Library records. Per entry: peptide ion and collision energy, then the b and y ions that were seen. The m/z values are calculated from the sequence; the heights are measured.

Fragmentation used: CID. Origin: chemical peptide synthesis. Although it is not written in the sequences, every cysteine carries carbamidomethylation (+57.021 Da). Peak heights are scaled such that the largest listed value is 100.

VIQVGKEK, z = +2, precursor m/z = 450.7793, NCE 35
{147.1128, 8%} = y1
{213.1598, 30%} = b2
{276.1554, 5%} = y2
{341.2183, 38%} = b3
{344.7030, 27%} = y6^2
{401.2451, 41%} = y7^2
{404.2504, 5%} = y3
{440.2867, 11%} = b4
{461.2718, 35%} = y4
{560.3402, 62%} = y5
{625.4032, 11%} = b6
{688.3988, 100%} = y6
{754.4457, 11%} = b7
{801.4828, 5%} = y7

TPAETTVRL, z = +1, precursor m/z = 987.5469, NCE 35
{288.2030, 2%} = y2
{387.2714, 5%} = y3
{399.1874, 6%} = b4
{488.3191, 5%} = y4
{500.2351, 2%} = b5
{589.3668, 100%} = y5
{601.2828, 2%} = b6
{700.3512, 9%} = b7
{718.4094, 5%} = y6
{789.4465, 21%} = y7
{856.4523, 54%} = b8
{886.4993, 9%} = y8

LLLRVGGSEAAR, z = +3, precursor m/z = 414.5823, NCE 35
{227.1754, 11%} = b2
{317.1932, 2%} = y3
{451.7438, 2%} = y9^2
{463.2769, 1%} = b9^2
{508.2858, 100%} = y10^2
{564.8278, 7%} = y11^2